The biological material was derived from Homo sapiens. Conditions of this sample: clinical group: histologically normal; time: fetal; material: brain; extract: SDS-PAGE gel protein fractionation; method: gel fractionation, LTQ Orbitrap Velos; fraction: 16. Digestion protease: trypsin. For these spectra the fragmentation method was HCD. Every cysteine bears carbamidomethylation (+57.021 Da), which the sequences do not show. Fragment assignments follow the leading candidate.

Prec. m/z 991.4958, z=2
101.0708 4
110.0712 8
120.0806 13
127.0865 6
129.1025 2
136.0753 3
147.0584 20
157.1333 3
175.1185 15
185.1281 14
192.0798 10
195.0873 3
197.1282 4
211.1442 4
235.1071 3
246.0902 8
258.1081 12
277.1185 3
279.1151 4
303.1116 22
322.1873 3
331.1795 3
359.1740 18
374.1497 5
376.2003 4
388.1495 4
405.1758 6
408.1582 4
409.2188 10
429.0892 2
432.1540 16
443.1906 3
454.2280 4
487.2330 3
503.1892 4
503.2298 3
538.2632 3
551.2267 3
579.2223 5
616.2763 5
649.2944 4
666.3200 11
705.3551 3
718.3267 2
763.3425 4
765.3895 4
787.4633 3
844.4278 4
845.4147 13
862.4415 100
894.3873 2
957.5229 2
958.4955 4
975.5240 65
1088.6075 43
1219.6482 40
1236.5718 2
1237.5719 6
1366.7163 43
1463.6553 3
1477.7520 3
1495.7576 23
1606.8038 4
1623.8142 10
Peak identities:
- y1, 175.12
- y2, 322.19
- y3, 409.22
- y4, 538.26
- y6, 666.32
- y7, 765.39
- y8, 862.44
- y9, 975.52
- y10, 1088.61
- y11, 1219.65
- y12, 1366.72
- y13, 1495.76
- y14, 1623.81
- b3, 359.17
- b4, 487.23
- b5, 616.28
- b6, 763.34
- b7, 894.39
- y6-NH3, 649.29
- y8-H2O, 844.43
- y8-NH3, 845.41
- y9-NH3, 958.50
- y13-H2O, 1477.75
- y14-NH3, 1606.80
- a1, 129.10
- a3, 331.18
- PV internal, 197.13
- LP internal, 211.14
- SF internal, 235.11
- QE internal, 258.11
- EF internal, 277.12
- FM internal, 279.12
- QEF internal, 405.18
- EFM internal, 408.16
- PVGAE internal, 454.23
- imm. Q, 101.07
- imm. F, 120.08
Best hit: [+43.0058]-LAMQEFMILPVGAESFR [high]
PTMs: carbamylation on the N-terminus
Elemental formula: C89H140N22O25S2
Precursor error: -1.6 ppm
Matched intensity: 75%
Protein: Gamma-enolase (ENO2, P09104)
Taxon: Homo sapiens
Observed mass: 1980.977 Da
Order not fixed by the main ion series: L1-M3, G12-A13